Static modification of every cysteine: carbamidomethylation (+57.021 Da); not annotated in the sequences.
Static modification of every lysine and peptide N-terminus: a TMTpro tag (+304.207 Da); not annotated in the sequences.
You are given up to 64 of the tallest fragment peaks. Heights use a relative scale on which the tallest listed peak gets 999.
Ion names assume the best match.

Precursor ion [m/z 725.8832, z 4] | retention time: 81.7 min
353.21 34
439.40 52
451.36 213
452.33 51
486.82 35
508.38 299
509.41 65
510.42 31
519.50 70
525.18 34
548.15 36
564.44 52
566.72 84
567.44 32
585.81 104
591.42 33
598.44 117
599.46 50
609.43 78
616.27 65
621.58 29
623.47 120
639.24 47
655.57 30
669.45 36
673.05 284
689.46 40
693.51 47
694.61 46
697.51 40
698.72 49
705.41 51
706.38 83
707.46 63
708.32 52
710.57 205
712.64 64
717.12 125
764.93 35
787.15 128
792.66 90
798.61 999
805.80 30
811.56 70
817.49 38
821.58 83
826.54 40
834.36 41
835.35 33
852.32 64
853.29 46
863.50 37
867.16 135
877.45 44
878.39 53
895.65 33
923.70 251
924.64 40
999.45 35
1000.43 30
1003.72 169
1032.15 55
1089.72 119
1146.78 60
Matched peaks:
- y1, 451.36
- y2, 508.38
- y3, 609.43
- y6, 895.65
- b8 2+, 566.72
- b9 2+, 623.47
- b10 2+, 673.05
- b12 2+, 787.15
- b13 2+, 867.16
- b14 2+, 923.70
- b15 2+, 1003.72
- b16 2+, 1032.15
- b17 2+, 1089.72
- b18 2+, 1146.78
- b19 3+, 798.61
- y3-H2O, 591.42
- y4-H2O, 705.41
- y4-NH3, 706.38
- y5-NH3, 821.58
- y1 iso1, 452.33
Assignment: RISAEGVDIVLDCLCGDNTGK, 0.99
Modified residues: only the fixed ones
Molecular formula: C109[13C]14H208N30[15N]4O41S2
Monoisotopic mass: 2899.5029 Da
Matched intensity: 58%
Bond coverage: 12 of 20
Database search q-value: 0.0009
From protein: Synaptic vesicle membrane protein VAT-1 homolog-like (VAT1L, Q9HCJ6)
Organism: Homo sapiens
Neutral mass: 2899.504 Da
Order taken from the database: R1-D8, L11-D12

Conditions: The sample under study is from Homo sapiens. Recorded for this sample: material: retina (macular punch inferior to fovea); mixed in multiplex: post-mortem interval 12 h and 18 h, 7 donors; fraction: high pH fraction 27% acetonitrile. Protease used: trypsin. Instrument and fragmentation method: Orbitrap Eclipse, CID. Fragment m/z values are accurate only to about 0.5.